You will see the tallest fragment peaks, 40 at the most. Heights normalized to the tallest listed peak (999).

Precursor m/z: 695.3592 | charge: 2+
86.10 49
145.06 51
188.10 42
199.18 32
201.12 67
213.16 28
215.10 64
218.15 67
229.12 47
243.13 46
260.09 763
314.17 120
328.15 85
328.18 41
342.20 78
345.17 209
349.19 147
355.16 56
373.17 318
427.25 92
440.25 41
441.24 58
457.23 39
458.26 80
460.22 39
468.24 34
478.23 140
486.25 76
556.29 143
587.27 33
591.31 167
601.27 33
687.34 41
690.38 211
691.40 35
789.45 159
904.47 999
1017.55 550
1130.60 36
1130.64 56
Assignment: SGDLIDVVLEMAK
Probability: 0.99
Molecular formula: C60H104N14O21S | Error: -13.1 ppm | Intensity explained: 88% | Bond coverage: 10 of 12 | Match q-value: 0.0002 | Neutral mass: 1388.704 Da | Order taken from the database: S1-G2, A12-K13
Interpreted peaks:
86.10 49 ?
145.06 51 b2
188.10 42 ?
199.18 32 ?
201.12 67 y2-NH3
213.16 28 internal VL
215.10 64 ?
218.15 67 y2
229.12 47 internal DL
243.13 46 internal LE
260.09 763 b3
314.17 120 internal DVV
328.15 85 ?
328.18 41 internal IDV
342.20 78 internal DLI
345.17 209 a4
349.19 147 y3
355.16 56 b4-H2O
373.17 318 b4
427.25 92 internal IDVV
440.25 41 ?
441.24 58 ?
457.23 39 internal DLID
458.26 80 a5
460.22 39 y4-H2O
468.24 34 b5-H2O
478.23 140 y4
486.25 76 b5
556.29 143 ?
587.27 33 ?
591.31 167 y5
601.27 33 b6
687.34 41 ?
690.38 211 y6
691.40 35 ?
789.45 159 y7
904.47 999 y8
1017.55 550 y9
1130.60 36 ?
1130.64 56 y10

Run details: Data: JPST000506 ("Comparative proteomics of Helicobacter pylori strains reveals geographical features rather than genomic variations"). Conditions of this sample: organism: Helicobacter pylori. Protease used: trypsin.